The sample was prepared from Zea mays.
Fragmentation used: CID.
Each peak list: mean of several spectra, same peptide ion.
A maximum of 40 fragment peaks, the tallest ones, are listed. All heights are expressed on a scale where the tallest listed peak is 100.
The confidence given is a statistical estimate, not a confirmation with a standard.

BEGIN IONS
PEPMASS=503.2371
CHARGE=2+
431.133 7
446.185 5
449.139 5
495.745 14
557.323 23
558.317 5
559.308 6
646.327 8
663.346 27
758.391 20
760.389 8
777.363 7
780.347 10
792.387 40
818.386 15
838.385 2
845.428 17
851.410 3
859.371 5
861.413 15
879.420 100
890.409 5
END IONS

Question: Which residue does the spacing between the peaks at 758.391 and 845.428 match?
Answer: The step is 87.037; serine (S) has residue mass 87.032 and matches it.

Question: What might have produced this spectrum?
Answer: C(cam)SSNPEIAK
Probability correct: 99%
Alternatives: none found

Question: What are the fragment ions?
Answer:
* 557.323 = y5
* 758.391 = y7 +SN
* 845.428 = y8 +S
* 449.139 = b4
* 431.133 = b4-H2O
* 558.317 = y5 M+1

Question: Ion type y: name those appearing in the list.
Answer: y5, y7 and y8.

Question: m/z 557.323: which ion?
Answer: m/z 557.323 represents y5, namely the last 5 residues (PEIAK), charge 1+.